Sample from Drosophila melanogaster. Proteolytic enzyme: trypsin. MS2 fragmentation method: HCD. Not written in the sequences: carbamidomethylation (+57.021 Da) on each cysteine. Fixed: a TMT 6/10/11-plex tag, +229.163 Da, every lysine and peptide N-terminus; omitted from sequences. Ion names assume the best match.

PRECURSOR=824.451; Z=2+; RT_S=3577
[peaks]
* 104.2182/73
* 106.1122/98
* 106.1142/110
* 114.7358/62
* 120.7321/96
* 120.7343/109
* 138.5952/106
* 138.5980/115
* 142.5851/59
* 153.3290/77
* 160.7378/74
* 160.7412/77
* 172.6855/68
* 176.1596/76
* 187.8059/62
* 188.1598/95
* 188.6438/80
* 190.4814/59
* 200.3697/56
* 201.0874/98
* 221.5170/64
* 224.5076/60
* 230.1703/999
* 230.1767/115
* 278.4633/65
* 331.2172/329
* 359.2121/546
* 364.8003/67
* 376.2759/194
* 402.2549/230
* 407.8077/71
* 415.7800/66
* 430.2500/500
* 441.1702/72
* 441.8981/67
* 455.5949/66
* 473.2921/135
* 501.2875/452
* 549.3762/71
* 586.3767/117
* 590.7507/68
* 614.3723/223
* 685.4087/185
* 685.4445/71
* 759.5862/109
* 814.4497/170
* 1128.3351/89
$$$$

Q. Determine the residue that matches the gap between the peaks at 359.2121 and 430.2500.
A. Measured gap 71.0379 versus residue mass 71.0371: a match to alanine (A).

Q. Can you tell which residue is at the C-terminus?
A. K, lysine.

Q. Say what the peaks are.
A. 201.0874 -> int. AE, 230.1703 -> cleaved tag, 331.2172 -> a1, 359.2121 -> b1, 376.2759 -> y1, 402.2549 -> a2, 430.2500 -> b2, 473.2921 -> a3, 501.2875 -> b3, 586.3767 -> a4, 614.3723 -> b4, 685.4087 -> b5, 814.4497 -> b6

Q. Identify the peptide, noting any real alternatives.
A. EAALAEEQSNK (99%)